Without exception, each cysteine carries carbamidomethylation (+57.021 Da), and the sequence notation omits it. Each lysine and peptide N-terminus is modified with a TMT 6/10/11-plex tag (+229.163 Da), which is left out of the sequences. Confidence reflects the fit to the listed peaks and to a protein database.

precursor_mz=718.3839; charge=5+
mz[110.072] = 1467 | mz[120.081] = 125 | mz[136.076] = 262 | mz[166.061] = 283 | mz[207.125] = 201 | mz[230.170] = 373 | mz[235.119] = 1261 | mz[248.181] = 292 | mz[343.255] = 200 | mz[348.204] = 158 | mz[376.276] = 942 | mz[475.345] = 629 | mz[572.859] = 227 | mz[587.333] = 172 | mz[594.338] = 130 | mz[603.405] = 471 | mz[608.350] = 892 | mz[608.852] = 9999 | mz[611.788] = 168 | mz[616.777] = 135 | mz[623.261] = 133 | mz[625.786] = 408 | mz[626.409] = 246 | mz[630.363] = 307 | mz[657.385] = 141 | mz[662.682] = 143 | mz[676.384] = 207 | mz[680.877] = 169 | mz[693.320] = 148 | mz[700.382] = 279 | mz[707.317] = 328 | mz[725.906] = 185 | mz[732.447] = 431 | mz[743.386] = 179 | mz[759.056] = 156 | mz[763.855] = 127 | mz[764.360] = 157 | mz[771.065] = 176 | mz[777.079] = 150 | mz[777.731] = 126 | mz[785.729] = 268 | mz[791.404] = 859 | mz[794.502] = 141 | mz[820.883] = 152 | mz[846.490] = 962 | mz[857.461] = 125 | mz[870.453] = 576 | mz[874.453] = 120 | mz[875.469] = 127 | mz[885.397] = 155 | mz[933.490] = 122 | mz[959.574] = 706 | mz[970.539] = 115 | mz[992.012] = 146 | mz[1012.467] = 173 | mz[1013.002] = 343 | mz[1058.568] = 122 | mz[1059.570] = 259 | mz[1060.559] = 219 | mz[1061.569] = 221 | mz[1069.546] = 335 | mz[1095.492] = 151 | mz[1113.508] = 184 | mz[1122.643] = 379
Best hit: LATDKNDPHLCDFIETHYLNEQVK
Reliability: high, 99%
Mods: only the fixed ones; Formula: C151[13C]12H254N37[15N]3O48S; Theoretical neutral mass: 3586.8699 Da; Share of listed intensity explained: 74%; Cleavages seen: 16 of 23; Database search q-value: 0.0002; Measured neutral mass: 3586.883 Da
Fragment ions:
110.072,imm. H
120.081,imm. F
136.076,imm. Y
207.125,internal PH-CO
230.170,whole tag
235.119,internal PH
343.255,b1
348.204,internal PHL
376.276,y1
475.345,y2
587.333,internal DKN
603.405,y3
608.852,b7^2
623.261,internal PHLCD
630.363,b4
657.385,b8^2
662.682,b13^3
680.877,y9^2
725.906,b9^2
732.447,y4
743.386,b15^3
759.056,y16^3
791.404,y17^3
846.490,y5
875.469,y12^2
959.574,y6
1013.002,y14^2
1069.546,y15^2
1122.643,y7

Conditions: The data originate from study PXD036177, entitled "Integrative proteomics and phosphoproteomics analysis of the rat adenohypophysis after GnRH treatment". This sample is of Rattus norvegicus origin. Sample conditions: material: adenohypophysis; multiplexed conditions: negative control and GnRH (gonadorelin) treated. Digested with trypsin. Precursors were fragmented using HCD; instrument: Q Exactive HF.